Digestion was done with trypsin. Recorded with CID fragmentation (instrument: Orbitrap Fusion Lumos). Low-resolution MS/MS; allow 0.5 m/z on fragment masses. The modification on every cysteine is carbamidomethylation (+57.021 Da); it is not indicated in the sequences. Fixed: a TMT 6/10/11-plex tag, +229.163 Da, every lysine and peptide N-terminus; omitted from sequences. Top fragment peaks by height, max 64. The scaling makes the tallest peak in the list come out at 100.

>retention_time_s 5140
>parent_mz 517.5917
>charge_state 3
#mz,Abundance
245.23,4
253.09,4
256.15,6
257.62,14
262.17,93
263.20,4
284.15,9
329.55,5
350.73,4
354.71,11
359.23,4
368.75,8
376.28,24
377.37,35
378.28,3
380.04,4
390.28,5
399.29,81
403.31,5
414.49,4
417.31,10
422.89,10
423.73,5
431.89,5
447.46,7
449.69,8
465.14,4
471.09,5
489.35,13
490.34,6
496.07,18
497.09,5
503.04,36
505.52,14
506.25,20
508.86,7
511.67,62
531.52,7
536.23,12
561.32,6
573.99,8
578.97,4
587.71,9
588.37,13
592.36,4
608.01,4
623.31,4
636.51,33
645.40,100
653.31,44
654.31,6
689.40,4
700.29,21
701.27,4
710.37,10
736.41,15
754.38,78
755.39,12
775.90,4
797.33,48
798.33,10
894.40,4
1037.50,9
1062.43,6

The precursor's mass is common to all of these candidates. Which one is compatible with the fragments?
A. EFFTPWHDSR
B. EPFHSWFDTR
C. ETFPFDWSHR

A

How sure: 99%
Assignments:
y2 262.17
y4²⁺ 257.62
y5 700.29
y5²⁺ 350.73
y6 797.33
y6²⁺ 399.29
y7²⁺ 449.69
b1 359.23
b2 506.25
b3 653.31
b4 754.38
b6 1037.50
b8²⁺ 645.40
b4-H2O 736.41
b5-H2O²⁺ 417.31
b8-H2O²⁺ 636.51
b7²⁺ or y9-H2O²⁺ 587.71
precursor-H2O³⁺ 511.67
b3 isotope 654.31
y5 isotope 701.27
b4 isotope 755.39
y6 isotope 798.33